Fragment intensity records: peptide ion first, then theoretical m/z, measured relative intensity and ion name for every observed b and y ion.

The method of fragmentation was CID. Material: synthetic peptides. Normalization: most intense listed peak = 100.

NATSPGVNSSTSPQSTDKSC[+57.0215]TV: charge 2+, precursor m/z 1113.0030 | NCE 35
379.165 6 y3
466.197 4 y4
594.292 40 y5
605.274 1 y11^2+
627.310 3 b7
699.314 2 y13^2+
709.319 29 y6
741.353 1 b8
799.852 5 y15^2+
810.366 26 y7
828.385 1 b9
849.386 2 y16^2+
880.408 4 b18^2+
897.398 61 y8
915.417 7 b10
923.924 7 b19^2+
926.423 1 y18^2+
969.939 26 y19^2+
1003.940 4 b20^2+
1016.464 11 b11
1025.457 5 y9
1054.464 28 b21^2+
1055.981 7 y21^2+
1122.510 100 y10
1200.549 1 b13
1209.542 51 y11
1310.589 7 y12
1328.608 14 b14
1397.621 4 y13
1415.640 5 b15
1516.687 7 b16
1598.696 3 y15
1631.714 12 b17
1759.809 8 b18
1846.841 6 b19
1938.871 3 y19

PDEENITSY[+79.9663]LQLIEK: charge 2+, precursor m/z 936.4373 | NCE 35
276.155 2 y2
342.130 6 b3
389.239 10 y3
471.172 11 b4
502.324 9 y4
585.215 10 b5
630.382 5 y5
698.299 27 b6
701.355 1 y11^2+
743.466 9 y6
765.876 2 y12^2+
799.347 8 b7
830.398 4 y13^2+
886.379 11 b8
887.911 13 y14^2+
986.496 12 y7
1073.528 32 y8
1129.409 4 b9
1174.576 100 y9
1242.493 5 b10
1287.660 18 y10
1370.551 8 b11
1401.703 17 y11
1483.635 13 b12
1530.745 2 y12
1596.719 10 b13
1659.788 1 y13
1725.762 5 b14

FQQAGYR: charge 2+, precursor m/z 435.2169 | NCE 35
175.119 5 y1
276.134 46 b2
338.182 2 y2
361.683 5 y6^2+
395.204 13 y3
404.193 10 b3
466.241 25 y4
475.230 6 b4
594.299 100 y5
695.315 4 b6
722.358 3 y6

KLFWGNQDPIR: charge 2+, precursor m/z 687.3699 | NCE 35
242.186 3 b2
288.203 3 y2
371.696 4 y6^2+
373.703 1 b6^2+
385.256 92 y3
389.255 5 b3
400.206 1 y7^2+
493.246 4 y8^2+
500.283 6 y4
543.772 2 b9^2+
566.780 8 y9^2+
575.334 10 b4
600.314 2 b10^2+
623.322 10 y10^2+
628.341 7 y5
632.355 5 b5
742.384 6 y6
746.398 2 b6
799.406 36 y7
874.457 4 b7
985.485 31 y8
989.484 100 b8
1086.537 1 b9
1132.553 34 y9
1199.621 6 b10
1245.637 14 y10

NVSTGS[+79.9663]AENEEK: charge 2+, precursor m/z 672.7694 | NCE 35
214.119 23 b2
276.155 5 y2
301.151 4 b3
402.198 2 b4
405.198 3 y3
459.220 2 b5
519.241 33 y4
522.698 2 y9^2+
566.214 30 y10^2+
615.748 29 y11^2+
626.218 3 b6
648.284 12 y5
697.255 1 b7
719.321 5 y6
826.298 29 b8
886.319 8 y7
940.341 4 b9
943.340 19 y8
1044.388 20 y9
1069.383 6 b10
1131.420 100 y10
1198.426 5 b11

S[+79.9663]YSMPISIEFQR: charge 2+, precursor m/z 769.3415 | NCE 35
303.178 10 y2
331.069 11 b2
390.206 2 y6^2+
418.101 9 b3
450.246 9 y3
495.274 5 y8^2+
549.141 8 b4
560.795 6 y9^2+
579.289 27 y4
604.311 11 y10^2+
646.194 3 b5
685.842 2 y11^2+
692.373 17 y5
759.278 2 b6
779.405 20 y6
846.310 3 b7
892.489 4 y7
959.394 3 b8
989.541 100 y8
1088.437 2 b9
1120.582 10 y9
1207.614 6 y10
1363.564 2 b11

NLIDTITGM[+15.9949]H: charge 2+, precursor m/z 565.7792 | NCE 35
228.134 29 b2
287.636 1 y5^2+
303.112 2 y2
338.160 2 y6^2+
341.218 52 b3
360.134 18 y3
395.674 1 y7^2+
452.216 12 y8^2+
456.245 11 b4
461.181 36 y4
508.758 11 y9^2+
557.293 83 b5
574.265 8 y5
670.377 14 b6
675.313 18 y6
771.425 13 b7
790.340 100 y7
828.446 1 b8
903.424 86 y8
1016.508 1 y9